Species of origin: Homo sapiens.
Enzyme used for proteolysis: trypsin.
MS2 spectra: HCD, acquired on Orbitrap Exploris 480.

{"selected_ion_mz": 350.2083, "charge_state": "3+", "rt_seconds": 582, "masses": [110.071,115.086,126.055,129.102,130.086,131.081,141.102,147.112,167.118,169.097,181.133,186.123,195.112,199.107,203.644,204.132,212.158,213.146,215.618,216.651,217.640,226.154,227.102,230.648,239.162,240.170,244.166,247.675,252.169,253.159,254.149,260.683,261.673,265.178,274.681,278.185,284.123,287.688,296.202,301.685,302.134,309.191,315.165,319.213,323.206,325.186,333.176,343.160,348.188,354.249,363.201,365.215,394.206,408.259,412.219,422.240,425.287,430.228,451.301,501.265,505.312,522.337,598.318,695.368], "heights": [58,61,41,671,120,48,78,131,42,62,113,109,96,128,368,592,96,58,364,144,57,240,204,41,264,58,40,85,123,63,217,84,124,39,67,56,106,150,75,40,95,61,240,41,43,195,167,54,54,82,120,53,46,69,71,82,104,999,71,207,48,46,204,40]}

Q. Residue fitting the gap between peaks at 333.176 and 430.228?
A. That is a gap of 97.052, so it matches proline (P) (residue mass 97.053).

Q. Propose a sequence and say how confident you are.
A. KKPPPAPEGK
Confidence: 99%
Also possible: none found

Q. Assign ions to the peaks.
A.
430.228	y4
129.102	b2 2+
204.132	y2
215.618	y4 2+
315.165	y3-H2O
226.154	b4 2+
501.265	y5
598.318	y6
227.102	internal-PE
333.176	y3
147.112	y1
199.107	internal-PE-CO
363.201	internal-PPPA
130.086	y1-NH3
186.123	y2-H2O
284.123	internal-PEG
195.112	internal-PP
354.249	b3
141.102	internal-PA-CO
451.301	b4
412.219	y4-H2O
274.681	b5 2+
169.097	internal-PA
240.170	b2-NH3
217.640	b4-NH3 2+
348.188	y7 2+
323.206	internal-KPP
167.118	internal-PP-CO
301.685	b6-NH3 2+
695.368	y7

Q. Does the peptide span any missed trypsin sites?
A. The number of missed sites is 1: after K1.

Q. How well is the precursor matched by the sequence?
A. The calculated m/z is 350.2098, so the error is -4.4 ppm.

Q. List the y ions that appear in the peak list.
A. y1, y2, y3, y4, y5, y6 and y7.